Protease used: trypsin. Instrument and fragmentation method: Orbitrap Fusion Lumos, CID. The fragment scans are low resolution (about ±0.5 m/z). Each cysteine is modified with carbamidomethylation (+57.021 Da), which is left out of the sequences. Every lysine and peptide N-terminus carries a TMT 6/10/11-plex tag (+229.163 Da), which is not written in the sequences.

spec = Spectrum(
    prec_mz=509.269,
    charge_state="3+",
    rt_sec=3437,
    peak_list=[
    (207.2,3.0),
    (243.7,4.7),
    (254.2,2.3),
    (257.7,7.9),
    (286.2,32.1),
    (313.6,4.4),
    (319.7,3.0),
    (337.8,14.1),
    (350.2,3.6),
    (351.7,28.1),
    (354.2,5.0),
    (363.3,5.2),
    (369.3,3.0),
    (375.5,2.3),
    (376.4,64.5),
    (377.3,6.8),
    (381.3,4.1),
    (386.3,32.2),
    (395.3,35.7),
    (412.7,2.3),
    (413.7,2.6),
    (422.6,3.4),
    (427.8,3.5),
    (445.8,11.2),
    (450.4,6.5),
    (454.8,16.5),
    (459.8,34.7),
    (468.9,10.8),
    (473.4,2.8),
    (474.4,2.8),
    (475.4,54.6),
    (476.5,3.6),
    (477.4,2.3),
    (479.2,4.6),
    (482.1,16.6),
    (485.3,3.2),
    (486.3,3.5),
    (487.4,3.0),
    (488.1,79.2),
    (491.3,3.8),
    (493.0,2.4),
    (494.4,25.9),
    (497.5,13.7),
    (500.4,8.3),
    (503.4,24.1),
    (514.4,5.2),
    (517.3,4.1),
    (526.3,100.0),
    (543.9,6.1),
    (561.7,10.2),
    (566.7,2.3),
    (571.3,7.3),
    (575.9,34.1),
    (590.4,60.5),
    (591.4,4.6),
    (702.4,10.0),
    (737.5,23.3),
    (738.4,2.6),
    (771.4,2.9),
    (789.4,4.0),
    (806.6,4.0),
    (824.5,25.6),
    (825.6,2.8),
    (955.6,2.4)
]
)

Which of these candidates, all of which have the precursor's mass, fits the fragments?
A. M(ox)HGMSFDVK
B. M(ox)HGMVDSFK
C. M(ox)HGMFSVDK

Candidate A. b and y ions matched to peaks: 19 for A, 13 for B and 15 for C.

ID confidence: 99%
Marked peaks:
mz,ion
257.7,b2²⁺
286.2,b3²⁺
351.7,b4²⁺
369.3,y4²⁺
376.4,y1
386.3,b5-H2O²⁺
395.3,b5²⁺
459.8,b6-H2O²⁺
468.9,b6²⁺
475.4,y2
476.5,y2 isotope
486.3,a2
503.4,precursor-H2O³⁺
514.4,b2
526.3,b7²⁺
571.3,b3
590.4,y3
591.4,y3 isotope
702.4,b4
737.5,y4
738.4,y4 isotope
771.4,b5-H2O
789.4,b5
824.5,y5
825.6,y5 isotope
955.6,y6